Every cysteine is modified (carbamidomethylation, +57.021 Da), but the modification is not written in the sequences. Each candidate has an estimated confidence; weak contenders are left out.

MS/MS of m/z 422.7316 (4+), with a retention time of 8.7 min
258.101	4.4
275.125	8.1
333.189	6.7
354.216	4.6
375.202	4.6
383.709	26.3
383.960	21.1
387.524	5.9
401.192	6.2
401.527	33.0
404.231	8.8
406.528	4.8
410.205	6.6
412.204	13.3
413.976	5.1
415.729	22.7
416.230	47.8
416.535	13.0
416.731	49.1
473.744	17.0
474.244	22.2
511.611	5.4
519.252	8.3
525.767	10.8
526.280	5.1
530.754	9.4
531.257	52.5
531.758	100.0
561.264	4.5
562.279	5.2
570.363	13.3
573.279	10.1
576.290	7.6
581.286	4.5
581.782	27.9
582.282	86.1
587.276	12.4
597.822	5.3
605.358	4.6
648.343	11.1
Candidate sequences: {"GVHVTATVRPEHAGTR": "strong"}
PTMs: none
Chemical formula: C71H118N26O22
Calculated mass: 1686.8914 Da
Precursor mass error: +3.5 ppm
Cleavages seen: 6 of 15
Protein: TssC1 N-terminal domain-containing protein (MXAN_0113, Q1DG27)
Protein's organism: Myxococcus xanthus
Precursor neutral mass: 1686.897 Da
Order taken from the database: G1-V2, H3-V4, T7-H12, G14-R16
Fragment ions: 333.189 y3 | 404.231 y4 | 375.202 y10^3+ | 597.822 y11^2+ | 648.343 y12^2+ | 383.709 y14^4+ | 383.960 y14^4+ 13C

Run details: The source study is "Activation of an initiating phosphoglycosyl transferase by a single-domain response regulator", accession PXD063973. Derived from Myxococcus xanthus DK 1622. Proteolysis: trypsin. Peptides were fragmented with HCD and the spectra were recorded on Orbitrap Exploris 480.